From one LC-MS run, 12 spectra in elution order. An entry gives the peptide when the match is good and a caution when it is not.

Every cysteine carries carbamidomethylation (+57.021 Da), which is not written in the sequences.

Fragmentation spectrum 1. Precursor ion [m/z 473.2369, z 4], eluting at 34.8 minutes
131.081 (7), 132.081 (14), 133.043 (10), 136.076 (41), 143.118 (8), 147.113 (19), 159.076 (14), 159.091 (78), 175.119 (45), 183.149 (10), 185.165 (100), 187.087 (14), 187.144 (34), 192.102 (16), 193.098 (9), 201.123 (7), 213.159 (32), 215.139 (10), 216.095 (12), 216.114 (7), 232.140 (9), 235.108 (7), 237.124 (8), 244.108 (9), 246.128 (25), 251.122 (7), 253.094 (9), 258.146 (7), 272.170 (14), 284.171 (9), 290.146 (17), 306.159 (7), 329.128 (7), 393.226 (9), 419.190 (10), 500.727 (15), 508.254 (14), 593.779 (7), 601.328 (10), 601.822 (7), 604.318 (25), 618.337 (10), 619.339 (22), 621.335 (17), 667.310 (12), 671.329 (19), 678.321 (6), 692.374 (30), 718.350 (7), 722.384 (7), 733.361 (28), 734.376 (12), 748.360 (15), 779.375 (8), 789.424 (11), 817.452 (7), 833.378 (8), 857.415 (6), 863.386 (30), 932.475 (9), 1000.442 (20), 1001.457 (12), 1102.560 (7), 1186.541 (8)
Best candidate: unknown
Neutral mass: 1888.918 Da

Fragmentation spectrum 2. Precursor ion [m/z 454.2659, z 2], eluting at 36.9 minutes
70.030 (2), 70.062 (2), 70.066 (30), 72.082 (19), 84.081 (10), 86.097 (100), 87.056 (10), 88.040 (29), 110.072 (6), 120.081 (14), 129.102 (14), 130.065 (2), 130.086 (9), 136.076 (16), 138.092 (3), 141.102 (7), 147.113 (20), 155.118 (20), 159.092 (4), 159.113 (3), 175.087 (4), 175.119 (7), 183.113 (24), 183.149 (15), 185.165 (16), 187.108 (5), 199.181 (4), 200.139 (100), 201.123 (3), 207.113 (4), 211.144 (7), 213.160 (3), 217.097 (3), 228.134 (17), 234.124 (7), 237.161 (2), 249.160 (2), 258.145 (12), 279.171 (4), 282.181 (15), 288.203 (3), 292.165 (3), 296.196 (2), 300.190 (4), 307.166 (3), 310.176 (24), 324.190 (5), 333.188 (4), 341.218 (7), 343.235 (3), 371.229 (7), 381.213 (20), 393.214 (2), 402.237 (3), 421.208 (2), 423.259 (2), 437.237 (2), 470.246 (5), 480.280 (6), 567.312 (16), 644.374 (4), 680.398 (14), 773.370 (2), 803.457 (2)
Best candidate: unassigned
Neutral mass: 906.517 Da

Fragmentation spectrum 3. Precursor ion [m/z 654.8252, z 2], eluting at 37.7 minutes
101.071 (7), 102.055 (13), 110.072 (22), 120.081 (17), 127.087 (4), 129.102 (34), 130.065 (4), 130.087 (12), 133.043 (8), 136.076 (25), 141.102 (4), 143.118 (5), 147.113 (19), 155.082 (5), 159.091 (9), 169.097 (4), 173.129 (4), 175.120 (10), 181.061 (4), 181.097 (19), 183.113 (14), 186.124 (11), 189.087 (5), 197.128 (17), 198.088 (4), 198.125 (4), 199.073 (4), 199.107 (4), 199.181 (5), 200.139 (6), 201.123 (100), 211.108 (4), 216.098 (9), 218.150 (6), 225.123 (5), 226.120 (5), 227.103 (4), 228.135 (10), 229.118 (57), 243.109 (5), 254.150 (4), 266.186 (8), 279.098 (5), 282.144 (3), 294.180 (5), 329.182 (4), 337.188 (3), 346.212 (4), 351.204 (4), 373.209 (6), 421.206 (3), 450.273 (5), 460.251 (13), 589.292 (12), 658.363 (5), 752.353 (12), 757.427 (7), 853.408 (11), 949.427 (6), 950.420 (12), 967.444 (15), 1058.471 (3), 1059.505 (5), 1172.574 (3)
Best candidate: none found
Neutral mass: 1307.636 Da

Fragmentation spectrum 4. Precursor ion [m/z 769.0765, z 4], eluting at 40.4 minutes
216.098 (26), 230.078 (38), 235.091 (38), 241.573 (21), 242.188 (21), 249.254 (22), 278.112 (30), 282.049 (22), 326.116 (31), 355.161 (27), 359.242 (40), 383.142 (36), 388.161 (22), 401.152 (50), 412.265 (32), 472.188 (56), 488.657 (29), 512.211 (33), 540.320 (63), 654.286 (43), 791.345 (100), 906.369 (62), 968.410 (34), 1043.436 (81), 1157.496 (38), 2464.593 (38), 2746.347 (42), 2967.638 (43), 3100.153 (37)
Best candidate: GLDNYDSNSHTSNYFMAIHDHSNYDR
Confidence in the match: tentative
Neutral mass: 3072.277 Da
Matched peaks:
216.098 26 n/a
230.078 38 n/a
235.091 38 n/a
241.573 21 n/a
242.188 21 n/a
249.254 22 n/a
278.112 30 n/a
282.049 22 n/a
326.116 31 n/a
355.161 27 n/a
359.242 40 n/a
383.142 36 n/a
388.161 22 n/a
401.152 50 n/a
412.265 32 n/a
472.188 56 n/a
488.657 29 n/a
512.211 33 n/a
540.320 63 n/a
654.286 43 y5
791.345 100 y6
906.369 62 y7
968.410 34 y24^3
1043.436 81 y8
1157.496 38 n/a
2464.593 38 n/a
2746.347 42 n/a
2967.638 43 n/a
3100.153 37 n/a

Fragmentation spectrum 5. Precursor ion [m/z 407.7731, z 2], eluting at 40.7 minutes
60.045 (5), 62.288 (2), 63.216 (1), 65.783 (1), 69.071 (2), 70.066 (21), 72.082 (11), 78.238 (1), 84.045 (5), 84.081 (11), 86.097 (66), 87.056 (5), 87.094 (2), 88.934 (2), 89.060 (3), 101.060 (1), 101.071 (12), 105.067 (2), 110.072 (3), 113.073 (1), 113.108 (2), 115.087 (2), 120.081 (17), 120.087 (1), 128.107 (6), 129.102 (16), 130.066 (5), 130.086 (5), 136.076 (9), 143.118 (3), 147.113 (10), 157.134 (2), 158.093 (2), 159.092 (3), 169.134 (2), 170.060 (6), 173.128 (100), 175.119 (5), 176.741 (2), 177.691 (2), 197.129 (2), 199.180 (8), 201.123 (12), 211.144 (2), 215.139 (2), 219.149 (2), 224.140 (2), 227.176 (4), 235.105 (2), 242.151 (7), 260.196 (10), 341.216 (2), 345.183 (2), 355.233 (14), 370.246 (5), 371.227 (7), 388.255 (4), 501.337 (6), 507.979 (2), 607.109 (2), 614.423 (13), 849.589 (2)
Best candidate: SLLLQLK
Confidence in the match: tentative
Other possibilities: SILLQLK, tentative
The sequence fits with Ile and with Leu.
Neutral mass: 813.532 Da
Matched peaks, assuming the first:
60.045 5 a1
62.288 2 n/a
63.216 1 n/a
65.783 1 n/a
69.071 2 n/a
70.066 21 n/a
72.082 11 n/a
78.238 1 n/a
84.045 5 imm Q-17
84.081 11 imm K-17
86.097 66 imm L/I
87.056 5 n/a
87.094 2 n/a
88.934 2 n/a
89.060 3 n/a
101.060 1 n/a
101.071 12 imm Q
105.067 2 n/a
110.072 3 n/a
113.073 1 n/a
113.108 2 n/a
115.087 2 n/a
120.081 17 n/a
120.087 1 n/a
128.107 6 n/a
129.102 16 y1-18
130.066 5 n/a
130.086 5 y1-17
136.076 9 n/a
143.118 3 n/a
147.113 10 y1
157.134 2 n/a
158.093 2 n/a
159.092 3 n/a
169.134 2 n/a
170.060 6 n/a
173.128 100 a2
175.119 5 n/a
176.741 2 n/a
177.691 2 n/a
197.129 2 n/a
199.180 8 internal-LL-28
201.123 12 b2
211.144 2 n/a
215.139 2 n/a
219.149 2 n/a
224.140 2 n/a
227.176 4 internal-LL
235.105 2 n/a
242.151 7 internal-LQ
260.196 10 y2
341.216 2 n/a
345.183 2 n/a
355.233 14 internal-LLQ
370.246 5 y3-18
371.227 7 y3-17
388.255 4 y3
501.337 6 y4
507.979 2 n/a
607.109 2 n/a
614.423 13 y5
849.589 2 n/a

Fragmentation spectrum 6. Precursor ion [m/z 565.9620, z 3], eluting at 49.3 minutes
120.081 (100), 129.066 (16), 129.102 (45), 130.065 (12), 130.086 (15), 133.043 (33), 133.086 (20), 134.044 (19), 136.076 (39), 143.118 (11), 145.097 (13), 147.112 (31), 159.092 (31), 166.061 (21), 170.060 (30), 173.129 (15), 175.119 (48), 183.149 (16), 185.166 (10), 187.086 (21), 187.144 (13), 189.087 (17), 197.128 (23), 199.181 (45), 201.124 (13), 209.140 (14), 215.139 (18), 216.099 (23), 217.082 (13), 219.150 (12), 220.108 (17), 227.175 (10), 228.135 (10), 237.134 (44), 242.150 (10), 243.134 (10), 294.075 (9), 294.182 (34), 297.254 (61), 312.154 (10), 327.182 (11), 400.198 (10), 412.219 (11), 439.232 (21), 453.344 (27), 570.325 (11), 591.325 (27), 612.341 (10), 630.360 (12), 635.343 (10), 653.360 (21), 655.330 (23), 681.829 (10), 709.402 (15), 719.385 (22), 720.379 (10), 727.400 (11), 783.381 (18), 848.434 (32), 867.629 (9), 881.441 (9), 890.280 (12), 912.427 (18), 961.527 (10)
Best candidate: QISQLTIEQSM(+15.99)FVR
Confidence in the match: good
Precursor error: -1.2 ppm
Bond coverage: 6 of 13
Neutral mass: 1694.864 Da
Matched peaks:
120.081 100 imm F
129.066 16 n/a
129.102 45 n/a
130.065 12 n/a
130.086 15 n/a
133.043 33 n/a
133.086 20 n/a
134.044 19 n/a
136.076 39 n/a
143.118 11 n/a
145.097 13 n/a
147.112 31 n/a
159.092 31 n/a
166.061 21 n/a
170.060 30 n/a
173.129 15 n/a
175.119 48 y1
183.149 16 n/a
185.166 10 n/a
187.086 21 n/a
187.144 13 n/a
189.087 17 n/a
197.128 23 n/a
199.181 45 n/a
201.124 13 n/a
209.140 14 n/a
215.139 18 n/a
216.099 23 n/a
217.082 13 n/a
219.150 12 n/a
220.108 17 n/a
227.175 10 n/a
228.135 10 n/a
237.134 44 n/a
242.150 10 b2
243.134 10 n/a
294.075 9 n/a
294.182 34 n/a
297.254 61 n/a
312.154 10 b3-17
327.182 11 n/a
400.198 10 n/a
412.219 11 n/a
439.232 21 b4-18
453.344 27 n/a
570.325 11 b5
591.325 27 y5-64
612.341 10 n/a
630.360 12 n/a
635.343 10 n/a
653.360 21 b6-18
655.330 23 y5
681.829 10 n/a
709.402 15 n/a
719.385 22 y6-64
720.379 10 n/a
727.400 11 n/a
783.381 18 y6
848.434 32 n/a
867.629 9 n/a
881.441 9 n/a
890.280 12 n/a
912.427 18 y7
961.527 10 n/a

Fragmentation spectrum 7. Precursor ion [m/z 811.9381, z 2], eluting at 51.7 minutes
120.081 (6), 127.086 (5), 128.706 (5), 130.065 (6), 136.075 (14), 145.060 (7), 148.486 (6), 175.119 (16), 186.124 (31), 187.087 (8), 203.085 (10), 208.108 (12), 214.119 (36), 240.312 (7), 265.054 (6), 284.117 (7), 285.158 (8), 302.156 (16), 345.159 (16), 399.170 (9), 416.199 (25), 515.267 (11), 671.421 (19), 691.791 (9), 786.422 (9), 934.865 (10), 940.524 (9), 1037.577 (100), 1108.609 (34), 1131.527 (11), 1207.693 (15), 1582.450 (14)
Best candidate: NVMAVAPGPDVQGVLR
Confidence in the match: firm
Precursor error: +0.4 ppm
Bond coverage: 8 of 15
Neutral mass: 1621.862 Da
Matched peaks:
120.081 6 n/a
127.086 5 n/a
128.706 5 n/a
130.065 6 n/a
136.075 14 n/a
145.060 7 n/a
148.486 6 n/a
175.119 16 y1
186.124 31 a2
187.087 8 n/a
203.085 10 internal-MA
208.108 12 n/a
214.119 36 b2
240.312 7 n/a
265.054 6 n/a
284.117 7 n/a
285.158 8 internal-VQG
302.156 16 internal-VMA
345.159 16 b3
399.170 9 b4-17
416.199 25 b4
515.267 11 b5
671.421 19 y6
691.791 9 n/a
786.422 9 n/a
934.865 10 n/a
940.524 9 y9
1037.577 100 y10
1108.609 34 y11
1131.527 11 n/a
1207.693 15 y12
1582.450 14 n/a

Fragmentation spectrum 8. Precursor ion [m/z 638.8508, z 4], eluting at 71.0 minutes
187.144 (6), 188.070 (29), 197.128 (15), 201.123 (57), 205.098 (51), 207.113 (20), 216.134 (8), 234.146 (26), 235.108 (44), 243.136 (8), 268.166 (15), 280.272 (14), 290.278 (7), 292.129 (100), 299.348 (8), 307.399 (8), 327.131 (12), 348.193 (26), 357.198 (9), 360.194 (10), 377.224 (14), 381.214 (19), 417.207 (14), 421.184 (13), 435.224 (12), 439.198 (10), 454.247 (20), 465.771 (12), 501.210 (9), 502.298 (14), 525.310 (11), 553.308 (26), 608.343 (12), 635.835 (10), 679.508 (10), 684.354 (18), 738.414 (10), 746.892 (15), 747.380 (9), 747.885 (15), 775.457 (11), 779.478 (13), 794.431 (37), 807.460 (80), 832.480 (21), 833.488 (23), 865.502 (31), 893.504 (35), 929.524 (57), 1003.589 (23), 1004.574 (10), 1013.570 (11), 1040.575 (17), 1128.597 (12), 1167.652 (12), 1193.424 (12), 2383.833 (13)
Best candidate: VGLRPFHPVYQESIPGLWVMVK
Confidence in the match: good
Precursor error: -1.3 ppm
Bond coverage: 6 of 21
Neutral mass: 2551.374 Da
Matched peaks:
187.144 6 n/a
188.070 29 n/a
197.128 15 n/a
201.123 57 n/a
205.098 51 n/a
207.113 20 n/a
216.134 8 n/a
234.146 26 n/a
235.108 44 n/a
243.136 8 n/a
268.166 15 internal-IPG
280.272 14 n/a
290.278 7 n/a
292.129 100 n/a
299.348 8 n/a
307.399 8 n/a
327.131 12 n/a
348.193 26 n/a
357.198 9 n/a
360.194 10 y3-17
377.224 14 y3
381.214 19 n/a
417.207 14 n/a
421.184 13 n/a
435.224 12 n/a
439.198 10 n/a
454.247 20 internal-PGLW
465.771 12 n/a
501.210 9 n/a
502.298 14 b9^2
525.310 11 n/a
553.308 26 n/a
608.343 12 n/a
635.835 10 n/a
679.508 10 n/a
684.354 18 internal-PGLWVM
738.414 10 n/a
746.892 15 b13-18^2
747.380 9 b13-17^2
747.885 15 b13-17^2 iso1
775.457 11 y6
779.478 13 n/a
794.431 37 n/a
807.460 80 b7
832.480 21 y7
833.488 23 n/a
865.502 31 n/a
893.504 35 n/a
929.524 57 y8
1003.589 23 b9
1004.574 10 n/a
1013.570 11 n/a
1040.575 17 n/a
1128.597 12 n/a
1167.652 12 n/a
1193.424 12 n/a
2383.833 13 n/a

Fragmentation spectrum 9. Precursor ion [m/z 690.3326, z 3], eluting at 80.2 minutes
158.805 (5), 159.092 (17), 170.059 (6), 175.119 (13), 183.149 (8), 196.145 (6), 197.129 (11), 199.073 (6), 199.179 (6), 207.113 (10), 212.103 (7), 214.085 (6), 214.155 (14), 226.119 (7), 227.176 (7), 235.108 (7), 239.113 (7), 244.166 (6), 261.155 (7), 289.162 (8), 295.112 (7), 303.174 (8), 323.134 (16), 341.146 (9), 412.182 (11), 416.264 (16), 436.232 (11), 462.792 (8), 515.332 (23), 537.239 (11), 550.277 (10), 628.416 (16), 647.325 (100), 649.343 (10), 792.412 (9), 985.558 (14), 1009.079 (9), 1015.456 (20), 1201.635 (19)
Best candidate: ATDMTQGEENSNKFLINR as its M+1 isotope
Confidence in the match: speculative
Neutral mass: 2067.976 Da (M+1 peak)
Matched peaks:
158.805 5 n/a
159.092 17 n/a
170.059 6 n/a
175.119 13 y1
183.149 8 n/a
196.145 6 n/a
197.129 11 n/a
199.073 6 n/a
199.179 6 n/a
207.113 10 n/a
212.103 7 n/a
214.085 6 n/a
214.155 14 n/a
226.119 7 n/a
227.176 7 n/a
235.108 7 n/a
239.113 7 n/a
244.166 6 n/a
261.155 7 n/a
289.162 8 y2
295.112 7 n/a
303.174 8 n/a
323.134 16 n/a
341.146 9 n/a
412.182 11 n/a
416.264 16 n/a
436.232 11 n/a
462.792 8 n/a
515.332 23 y4
537.239 11 n/a
550.277 10 n/a
628.416 16 n/a
647.325 100 n/a
649.343 10 n/a
792.412 9 n/a
985.558 14 n/a
1009.079 9 n/a
1015.456 20 n/a
1201.635 19 n/a
Apparently also in the isolation window: QILCDTHTDGGGWIVLQR/3 at m/z 690.34, with y3 416.264, y5 628.416, y9 985.558, y11 1201.635

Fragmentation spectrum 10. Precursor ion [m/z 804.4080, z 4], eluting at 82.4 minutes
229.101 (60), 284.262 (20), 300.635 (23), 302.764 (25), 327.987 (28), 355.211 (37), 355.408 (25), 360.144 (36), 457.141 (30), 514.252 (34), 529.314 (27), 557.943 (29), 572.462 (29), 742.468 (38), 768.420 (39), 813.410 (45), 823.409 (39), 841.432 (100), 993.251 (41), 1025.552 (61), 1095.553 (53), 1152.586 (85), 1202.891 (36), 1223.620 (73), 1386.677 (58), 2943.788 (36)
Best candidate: VLDPESTVIAIFPSPMMYAGPTEVQWHAK
Confidence in the match: good
Precursor error: +4.7 ppm
Bond coverage: 8 of 28
Neutral mass: 3213.603 Da
Matched peaks:
229.101 60 internal-PM
284.262 20 n/a
300.635 23 n/a
302.764 25 n/a
327.987 28 n/a
355.211 37 y3
355.408 25 n/a
360.144 36 internal-PMM
457.141 30 n/a
514.252 34 internal-PESTV
529.314 27 n/a
557.943 29 n/a
572.462 29 n/a
742.468 38 n/a
768.420 39 y6
813.410 45 n/a
823.409 39 b8-18
841.432 100 b8
993.251 41 n/a
1025.552 61 b10
1095.553 53 y9
1152.586 85 y10
1202.891 36 n/a
1223.620 73 y11
1386.677 58 y12
2943.788 36 n/a

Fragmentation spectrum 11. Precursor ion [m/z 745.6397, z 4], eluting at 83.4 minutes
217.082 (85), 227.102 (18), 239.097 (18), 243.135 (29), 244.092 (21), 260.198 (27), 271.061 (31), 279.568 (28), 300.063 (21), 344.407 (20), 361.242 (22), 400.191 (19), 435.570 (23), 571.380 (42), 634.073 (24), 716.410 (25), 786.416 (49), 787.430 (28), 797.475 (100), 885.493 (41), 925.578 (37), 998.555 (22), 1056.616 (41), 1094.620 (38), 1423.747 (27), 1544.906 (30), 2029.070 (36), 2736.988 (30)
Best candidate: SEEAEFYKDLLDQLELMKPEPITIK
Confidence in the match: good
Precursor error: +3.3 ppm
Bond coverage: 8 of 24
Neutral mass: 2978.530 Da
Matched peaks:
217.082 85 b2
227.102 18 internal-PE
239.097 18 n/a
243.135 29 internal-LE
244.092 21 internal-DQ
260.198 27 y2
271.061 31 n/a
279.568 28 n/a
300.063 21 n/a
344.407 20 n/a
361.242 22 y3
400.191 19 n/a
435.570 23 n/a
571.380 42 y5
634.073 24 n/a
716.410 25 n/a
786.416 49 n/a
787.430 28 n/a
797.475 100 y7
885.493 41 n/a
925.578 37 y8
998.555 22 y17^2
1056.616 41 y9
1094.620 38 n/a
1423.747 27 n/a
1544.906 30 n/a
2029.070 36 n/a
2736.988 30 n/a

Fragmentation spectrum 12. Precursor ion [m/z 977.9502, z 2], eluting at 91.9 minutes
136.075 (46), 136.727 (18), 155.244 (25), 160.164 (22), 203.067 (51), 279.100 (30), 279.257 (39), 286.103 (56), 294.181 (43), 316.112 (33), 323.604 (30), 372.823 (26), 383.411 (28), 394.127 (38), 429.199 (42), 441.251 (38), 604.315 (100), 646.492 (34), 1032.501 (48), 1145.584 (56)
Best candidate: DSTDYDIIDEAIYFFK
Confidence in the match: good
Precursor error: -1.3 ppm
Bond coverage: 6 of 15
Neutral mass: 1953.886 Da
Matched peaks:
136.075 46 imm Y
136.727 18 n/a
155.244 25 n/a
160.164 22 n/a
203.067 51 b2
279.100 30 internal-DY
279.257 39 n/a
286.103 56 b3-18
294.181 43 y2
316.112 33 internal-DEA
323.604 30 n/a
372.823 26 n/a
383.411 28 n/a
394.127 38 internal-DYD
429.199 42 internal-IDEA
441.251 38 y3
604.315 100 y4
646.492 34 n/a
1032.501 48 y8
1145.584 56 y9

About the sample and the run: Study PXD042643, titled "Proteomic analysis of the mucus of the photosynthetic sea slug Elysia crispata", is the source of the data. The analysed material came from Elysia crispata. Mucus extracted in Tris/urea/SDS buffer, reduced, alkylated, acetone-precipitated; SDS-PAGE, in-gel trypsin digestion; nanoLC (EASY-Spray C18, 120 min gradient) on Q Exactive Orbitrap MS/MS. Sample details: material: mucus; time: adult. Digestion enzyme: trypsin. Fragmentation by HCD; spectra measured on Q Exactive.